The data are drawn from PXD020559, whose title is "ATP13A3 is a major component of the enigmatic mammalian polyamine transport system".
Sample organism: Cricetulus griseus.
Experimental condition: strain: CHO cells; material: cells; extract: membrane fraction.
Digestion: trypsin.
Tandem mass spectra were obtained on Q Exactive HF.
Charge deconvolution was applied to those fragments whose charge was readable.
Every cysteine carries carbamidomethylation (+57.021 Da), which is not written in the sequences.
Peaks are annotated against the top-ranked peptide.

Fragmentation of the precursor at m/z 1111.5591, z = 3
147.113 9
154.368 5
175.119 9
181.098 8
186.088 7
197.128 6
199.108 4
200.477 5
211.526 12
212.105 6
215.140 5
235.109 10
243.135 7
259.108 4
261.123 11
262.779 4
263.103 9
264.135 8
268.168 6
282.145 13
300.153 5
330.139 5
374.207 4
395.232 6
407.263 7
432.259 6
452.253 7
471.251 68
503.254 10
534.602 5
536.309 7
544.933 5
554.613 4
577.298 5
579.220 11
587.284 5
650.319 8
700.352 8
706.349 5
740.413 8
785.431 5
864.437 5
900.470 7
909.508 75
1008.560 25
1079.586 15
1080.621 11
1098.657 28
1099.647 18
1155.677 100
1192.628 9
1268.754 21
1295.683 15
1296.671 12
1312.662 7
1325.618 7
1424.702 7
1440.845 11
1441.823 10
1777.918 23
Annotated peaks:
ion	m/z
y1	147.113
y3	407.263
y4	536.309
y7	909.508
y8	1008.560
y11	1295.683
b2	263.103
b5	579.220
a2	235.109
int. TPT-H2O	282.145
int. TPT	300.153
int. PYL	374.207
int. PYLEF	650.319
ID: DFMNAFDSGVDVLLTPTTLSEAVPYLEFIK
Confidence in the match: strong, 90%
Formula: C154H234N32O48S; Precursor error: -0.6 ppm; Backbone bonds with an ion: 8 of 29; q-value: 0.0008; Order not fixed by the main ion series: D1-F2, M3-A5, F6-L19, S20-A22, P24-L26, F28-I29